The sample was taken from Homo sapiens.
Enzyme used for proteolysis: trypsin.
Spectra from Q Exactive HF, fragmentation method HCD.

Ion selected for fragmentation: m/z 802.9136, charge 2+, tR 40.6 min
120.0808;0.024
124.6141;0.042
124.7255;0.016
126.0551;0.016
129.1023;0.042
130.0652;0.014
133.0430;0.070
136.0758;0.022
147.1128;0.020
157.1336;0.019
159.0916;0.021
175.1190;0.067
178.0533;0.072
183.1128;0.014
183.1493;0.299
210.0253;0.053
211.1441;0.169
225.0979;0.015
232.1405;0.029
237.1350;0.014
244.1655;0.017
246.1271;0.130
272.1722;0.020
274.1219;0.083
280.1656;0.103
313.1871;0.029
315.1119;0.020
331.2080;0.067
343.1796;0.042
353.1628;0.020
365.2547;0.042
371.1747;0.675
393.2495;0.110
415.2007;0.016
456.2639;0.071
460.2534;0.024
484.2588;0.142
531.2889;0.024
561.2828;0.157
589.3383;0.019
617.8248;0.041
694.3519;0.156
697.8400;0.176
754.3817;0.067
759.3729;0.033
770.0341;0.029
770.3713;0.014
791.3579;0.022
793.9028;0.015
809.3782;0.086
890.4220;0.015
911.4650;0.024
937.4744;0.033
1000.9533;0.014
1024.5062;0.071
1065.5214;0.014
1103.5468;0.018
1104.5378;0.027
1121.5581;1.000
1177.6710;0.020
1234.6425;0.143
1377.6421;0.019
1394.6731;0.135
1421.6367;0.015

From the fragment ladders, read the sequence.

Taking the precursor at m/z 802.9136 with its charge of 2+, we get a neutral mass of 1603.813 Da.

y ions in order from the C-terminus, measured from water plus a proton (19.018):
y1 175.1190: +156.1012 = R
y2 232.1405: +57.0215 = G
y3 331.2080: +99.0675 = V
y4 460.2534: +129.0454 = E
y5 531.2889: +71.0355 = A
y6 694.3519: +163.0630 = Y
y7 809.3782: +115.0263 = D
y8 937.4744: +128.0962 = K
y9 1024.5062: +87.0318 = S
y10 1121.5581: +97.0519 = P
y11 1234.6425: +113.0844 = L/I
y12 1394.6731: +160.0306 = C(+57.02)
From the last y ion to the intact peptide (MH+): 210.15 = tentatively L/I + P, order unknown

The b series is read from the N-terminus and starts from a proton (1.007):
b2 211.1441: +210.1368 = tentatively L/I + P, order unknown
b3 371.1747: +160.0306 = C(+57.02)
b4 484.2588: +113.0841 = L/I
b(n) 911.4650: +427.2062 = an unresolved gap

From these steps alone: [gap 210.1368]C[Carbamidomethyl]LPSKDYAEVGR. Leu and Ile weigh the same, so both are written L.

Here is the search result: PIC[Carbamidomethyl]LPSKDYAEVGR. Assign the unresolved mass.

210.1368 = PI (calculated 210.137)
Its calculated mass is 1603.803 Da, and the precursor gives 1603.813.

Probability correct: 0.99
Annotation: {"1121.5581": "y10", "371.1747": "b3", "183.1493": "a2", "697.8400": "y12++", "211.1441": "b2", "561.2828": "y10++", "694.3519": "y6", "1234.6425": "y11", "484.2588": "b4", "1394.6731": "y12", "246.1271": "internal-IC[Carbamidomethyl]-CO", "809.3782": "y7", "274.1219": "internal-IC[Carbamidomethyl]", "456.2639": "a4", "1024.5062": "y9", "133.0430": "immonium C(cam)", "754.3817": "y13++", "331.2080": "y3", "175.1190": "y1", "343.1796": "a3", "617.8248": "y11++", "937.4744": "y8", "232.1405": "y2", "313.1871": "internal-PSK", "1104.5378": "y10-NH3", "460.2534": "y4", "911.4650": "b8", "531.2889": "y5", "136.0758": "immonium Y", "353.1628": "b3-H2O", "1377.6421": "y12-NH3", "1103.5468": "y10-H2O", "793.9028": "precursor-H2O++"}